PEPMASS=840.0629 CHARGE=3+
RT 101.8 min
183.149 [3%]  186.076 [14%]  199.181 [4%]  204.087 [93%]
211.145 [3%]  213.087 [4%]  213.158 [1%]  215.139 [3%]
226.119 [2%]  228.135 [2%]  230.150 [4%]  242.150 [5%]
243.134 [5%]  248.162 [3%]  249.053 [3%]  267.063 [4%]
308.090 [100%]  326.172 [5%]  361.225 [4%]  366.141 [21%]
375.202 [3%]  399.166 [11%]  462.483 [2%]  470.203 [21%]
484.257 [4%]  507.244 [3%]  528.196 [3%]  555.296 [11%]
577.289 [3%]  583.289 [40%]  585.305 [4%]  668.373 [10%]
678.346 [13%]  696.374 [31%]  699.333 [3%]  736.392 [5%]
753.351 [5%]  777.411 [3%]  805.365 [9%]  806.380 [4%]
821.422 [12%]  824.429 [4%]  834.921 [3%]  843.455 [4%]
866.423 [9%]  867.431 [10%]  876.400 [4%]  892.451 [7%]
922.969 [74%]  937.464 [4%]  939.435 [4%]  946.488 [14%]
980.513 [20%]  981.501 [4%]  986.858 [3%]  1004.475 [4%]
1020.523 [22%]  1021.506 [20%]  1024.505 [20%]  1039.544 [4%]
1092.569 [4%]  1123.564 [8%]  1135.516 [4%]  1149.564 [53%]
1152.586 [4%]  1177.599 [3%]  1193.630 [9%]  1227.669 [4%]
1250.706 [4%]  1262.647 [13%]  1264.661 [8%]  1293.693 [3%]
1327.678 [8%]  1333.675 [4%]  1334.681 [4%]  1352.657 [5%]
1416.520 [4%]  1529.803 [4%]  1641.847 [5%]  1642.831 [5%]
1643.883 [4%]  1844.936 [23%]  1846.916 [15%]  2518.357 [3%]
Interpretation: IPDWALPLWGNMTK carrying about 876 Da of N-glycan of unsettled composition
How sure: 90%
Neutral mass: 2517.167 Da
Fragment ions: {"a2": 183.149, "HexNAc-H2O": 186.076, "HexNAc": 204.087, "b2": 211.145, "int. PD": 213.087, "y2-H2O": 230.150, "y2": 248.162, "b3": 326.172, "HexHexNAc": 366.141, "int. PDW": 399.166, "int. PDWA": 470.203, "Hex2HexNAc": 528.196, "a5": 555.296, "b5": 583.289, "b6": 696.374, "int. PLWGNM": 699.333, "Y0²⁺": 821.422, "Y1²⁺": 922.969, "y8": 946.488, "Y2²⁺": 1024.505, "Y0": 1641.847, "Y1": 1844.936}

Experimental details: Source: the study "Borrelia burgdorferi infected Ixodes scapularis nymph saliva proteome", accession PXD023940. Experimental condition: organism: Ixodes scapularis; material: saliva. Cleavage enzyme: trypsin. Acquired on Q Exactive.